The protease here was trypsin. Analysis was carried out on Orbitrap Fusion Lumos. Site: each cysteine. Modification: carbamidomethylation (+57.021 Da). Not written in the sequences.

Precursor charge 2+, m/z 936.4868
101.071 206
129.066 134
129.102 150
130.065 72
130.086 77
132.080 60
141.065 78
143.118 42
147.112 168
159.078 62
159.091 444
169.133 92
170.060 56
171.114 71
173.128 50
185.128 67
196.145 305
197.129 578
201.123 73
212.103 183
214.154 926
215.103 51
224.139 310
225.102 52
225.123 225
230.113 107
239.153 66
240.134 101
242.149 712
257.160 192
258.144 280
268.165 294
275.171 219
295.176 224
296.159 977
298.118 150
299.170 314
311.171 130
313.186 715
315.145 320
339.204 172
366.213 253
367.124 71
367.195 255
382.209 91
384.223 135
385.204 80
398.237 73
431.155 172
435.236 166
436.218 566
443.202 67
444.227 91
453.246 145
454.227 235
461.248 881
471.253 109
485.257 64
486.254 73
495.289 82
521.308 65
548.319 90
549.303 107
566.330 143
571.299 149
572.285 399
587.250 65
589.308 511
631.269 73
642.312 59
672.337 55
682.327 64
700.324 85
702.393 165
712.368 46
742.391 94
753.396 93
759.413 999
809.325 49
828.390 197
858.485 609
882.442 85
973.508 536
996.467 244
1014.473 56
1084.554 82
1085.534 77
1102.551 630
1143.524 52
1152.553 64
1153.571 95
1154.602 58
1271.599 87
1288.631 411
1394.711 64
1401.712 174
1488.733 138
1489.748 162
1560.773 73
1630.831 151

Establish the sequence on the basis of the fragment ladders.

The precursor is at m/z 936.4868, its charge is 2+, and its neutral mass is 1870.959 Da.

Starting from water plus a proton (19.018), the y series reads from the C-terminus:
y1 147.112: +128.094 = K
y2 275.171: +128.059 = Q
y3 461.248: +186.077 = W
y4 589.308: +128.060 = Q
y5 702.393: +113.085 = L/I
y6 759.413: +57.020 = G
y7 858.485: +99.072 = V
y8 973.508: +115.023 = D
y9 1102.551: +129.043 = E
y10 1288.631: +186.080 = W
y11 1401.712: +113.081 = L/I
y12 1488.733: +87.021 = S
Delta (MH+ - last y): 383.23 = an unresolved gap

b series from the N-terminal end, starting value H+ (1.007):
b2 242.149: +241.142 = possibly L/I + Q (order not shown)
b3 313.186: +71.037 = A
b4 384.223: +71.037 = A
b5 471.253: +87.030 = S

That gives (241.142 Da)AASLWEDVGLQWQK; these steps do not settle the rest. Each L may be isoleucine.

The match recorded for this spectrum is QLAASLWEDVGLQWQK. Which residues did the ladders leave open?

- QL: calculated 241.143, observed 241.142
Calculated mass 1870.958 Da; observed 1870.959 Da.

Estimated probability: 0.99
Peaks accounted for: 759.413 [y6], 296.159 [b3-NH3], 214.154 [a2], 461.248 [y3], 313.186 [b3], 242.149 [b2], 1102.551 [y9], 858.485 [y7], 973.508 [y8], 589.308 [y4], 159.091 [immonium W], 1288.631 [y10], 572.285 [y4-NH3], 315.145 [int(QW)], 299.170 [int(GLQ)], 224.139 [b2-H2O], 258.144 [y2-NH3], 367.195 [b4-NH3], 366.213 [b4-H2O], 996.467 [b9-H2O], 454.227 [b5-NH3], 225.123 [b2-NH3], 295.176 [b3-H2O], 275.171 [y2], 101.071 [a1], 257.160 [y2-H2O], 212.103 [int(AAS-H2O)], 1401.712 [y11], 431.155 [int(WED)], 147.112 [y1], 702.393 [y5], 1489.748 [y12 iso1], 1630.831 [y14], 129.102 [y1-H2O], 571.299 [y4-H2O], 453.246 [b5-H2O], 566.330 [b6-H2O], 1488.733 [y12], 384.223 [b4], 471.253 [b5], 230.113 [int(AAS)], 742.391 [y6-NH3], 753.396 [b7-NH3], 444.227 [y3-NH3], 1271.599 [y10-NH3], 882.442 [b8-NH3], 385.204 [int(DVGL)], 141.065 [int(AS-H2O)], 130.086 [y1-NH3], 201.123 [int(SL)], 398.237 [int(VGLQ)], 171.114 [int(GL)], 185.128 [int(LA)], 443.202 [int(QWQ)], 159.078 [int(AS)], 215.103 [int(DV)], 173.128 [int(SL-CO)], 143.118 [int(GL-CO)]